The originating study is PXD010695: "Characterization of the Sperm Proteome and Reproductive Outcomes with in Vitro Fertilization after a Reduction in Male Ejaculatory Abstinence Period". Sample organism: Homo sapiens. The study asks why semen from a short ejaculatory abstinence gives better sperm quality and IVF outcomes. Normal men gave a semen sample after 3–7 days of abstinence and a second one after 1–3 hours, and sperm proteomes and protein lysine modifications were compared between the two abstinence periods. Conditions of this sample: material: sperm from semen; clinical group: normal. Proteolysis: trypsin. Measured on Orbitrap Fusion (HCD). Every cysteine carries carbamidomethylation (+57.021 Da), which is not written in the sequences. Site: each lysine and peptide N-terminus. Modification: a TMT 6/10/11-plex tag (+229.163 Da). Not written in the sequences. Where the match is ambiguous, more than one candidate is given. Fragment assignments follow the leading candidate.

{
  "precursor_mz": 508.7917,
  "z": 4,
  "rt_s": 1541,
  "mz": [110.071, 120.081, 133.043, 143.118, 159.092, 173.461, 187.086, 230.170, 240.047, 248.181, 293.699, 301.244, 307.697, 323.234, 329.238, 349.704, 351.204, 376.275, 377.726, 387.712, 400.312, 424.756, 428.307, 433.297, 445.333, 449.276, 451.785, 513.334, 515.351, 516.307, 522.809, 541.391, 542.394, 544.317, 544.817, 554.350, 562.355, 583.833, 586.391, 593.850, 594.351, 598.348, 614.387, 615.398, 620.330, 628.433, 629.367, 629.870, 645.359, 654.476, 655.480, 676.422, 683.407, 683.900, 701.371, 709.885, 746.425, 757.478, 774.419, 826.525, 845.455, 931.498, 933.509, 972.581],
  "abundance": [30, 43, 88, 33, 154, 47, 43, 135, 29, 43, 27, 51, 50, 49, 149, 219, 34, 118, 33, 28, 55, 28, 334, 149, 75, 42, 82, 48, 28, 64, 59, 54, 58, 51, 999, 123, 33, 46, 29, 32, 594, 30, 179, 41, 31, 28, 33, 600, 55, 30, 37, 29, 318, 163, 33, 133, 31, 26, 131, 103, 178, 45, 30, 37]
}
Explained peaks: {"544.817": "y7²⁺", "629.870": "y9²⁺", "594.351": "y8²⁺", "428.307": "b2", "614.387": "b3", "845.455": "b5", "159.092": "immonium W", "329.238": "b1", "230.170": "cleaved tag", "709.885": "y10²⁺", "774.419": "b4", "376.275": "y1", "133.043": "immonium C(cam)", "451.785": "y5²⁺", "516.307": "y6²⁺", "400.312": "a2", "301.244": "a1", "323.234": "y3²⁺", "701.371": "y10-NH3²⁺", "746.425": "a4", "586.391": "a3", "628.433": "y3-NH3", "515.351": "y2-NH3", "757.478": "y4-NH3"}
Assignment: VVWCAVGEQELRK
Match probability: 99%
Mods: only the fixed ones; Calculated mass: 2031.1341 Da; Cleavages seen: 10 of 12; Measured neutral mass: 2031.138 Da